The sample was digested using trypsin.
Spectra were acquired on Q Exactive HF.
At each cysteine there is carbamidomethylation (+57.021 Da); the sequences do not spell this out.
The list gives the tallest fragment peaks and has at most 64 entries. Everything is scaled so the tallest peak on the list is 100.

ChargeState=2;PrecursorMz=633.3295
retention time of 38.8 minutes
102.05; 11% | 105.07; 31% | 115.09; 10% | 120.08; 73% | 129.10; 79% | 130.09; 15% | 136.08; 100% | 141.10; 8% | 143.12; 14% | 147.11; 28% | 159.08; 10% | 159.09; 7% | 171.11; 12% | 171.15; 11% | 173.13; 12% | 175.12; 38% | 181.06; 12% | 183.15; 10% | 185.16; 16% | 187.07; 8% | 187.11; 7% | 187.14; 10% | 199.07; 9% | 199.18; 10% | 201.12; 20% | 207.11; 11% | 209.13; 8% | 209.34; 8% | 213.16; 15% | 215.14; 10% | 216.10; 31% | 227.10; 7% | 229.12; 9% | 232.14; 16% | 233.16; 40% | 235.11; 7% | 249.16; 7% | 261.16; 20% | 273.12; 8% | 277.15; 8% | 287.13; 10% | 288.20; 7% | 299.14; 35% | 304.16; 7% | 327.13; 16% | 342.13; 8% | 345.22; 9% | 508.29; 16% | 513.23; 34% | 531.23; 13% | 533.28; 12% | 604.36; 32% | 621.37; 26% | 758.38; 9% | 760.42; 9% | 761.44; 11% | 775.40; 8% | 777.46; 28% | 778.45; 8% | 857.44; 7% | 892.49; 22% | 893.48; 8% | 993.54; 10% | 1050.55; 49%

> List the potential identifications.
1. SQGTDGVLYLGR | high, 99%

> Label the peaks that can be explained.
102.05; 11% n/a | 105.07; 31% n/a | 115.09; 10% n/a | 120.08; 73% n/a | 129.10; 79% n/a | 130.09; 15% n/a | 136.08; 100% imm Y | 141.10; 8% n/a | 143.12; 14% n/a | 147.11; 28% n/a | 159.08; 10% n/a | 159.09; 7% n/a | 171.11; 12% n/a | 171.15; 11% n/a | 173.13; 12% n/a | 175.12; 38% y1 | 181.06; 12% n/a | 183.15; 10% n/a | 185.16; 16% n/a | 187.07; 8% n/a | 187.11; 7% n/a | 187.14; 10% n/a | 199.07; 9% b2-NH3 | 199.18; 10% n/a | 201.12; 20% n/a | 207.11; 11% n/a | 209.13; 8% n/a | 209.34; 8% n/a | 213.16; 15% n/a | 215.14; 10% n/a | 216.10; 31% b2 | 227.10; 7% n/a | 229.12; 9% n/a | 232.14; 16% y2 | 233.16; 40% n/a | 235.11; 7% n/a | 249.16; 7% n/a | 261.16; 20% n/a | 273.12; 8% b3 | 277.15; 8% n/a | 287.13; 10% internal-QGT | 288.20; 7% n/a | 299.14; 35% n/a | 304.16; 7% n/a | 327.13; 16% n/a | 342.13; 8% n/a | 345.22; 9% y3 | 508.29; 16% y4 | 513.23; 34% n/a | 531.23; 13% n/a | 533.28; 12% n/a | 604.36; 32% n/a | 621.37; 26% y5 | 758.38; 9% n/a | 760.42; 9% n/a | 761.44; 11% n/a | 775.40; 8% n/a | 777.46; 28% y7 | 778.45; 8% n/a | 857.44; 7% n/a | 892.49; 22% y8 | 893.48; 8% n/a | 993.54; 10% y9 | 1050.55; 49% y10

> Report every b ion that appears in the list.
b2 and b3.

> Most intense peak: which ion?
m/z 136.08 represents imm Y, namely the immonium ion of tyrosine.

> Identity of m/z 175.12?
m/z 175.12 is due to y1, that is, the last residue (R), charge 1+.

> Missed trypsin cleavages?
It has none.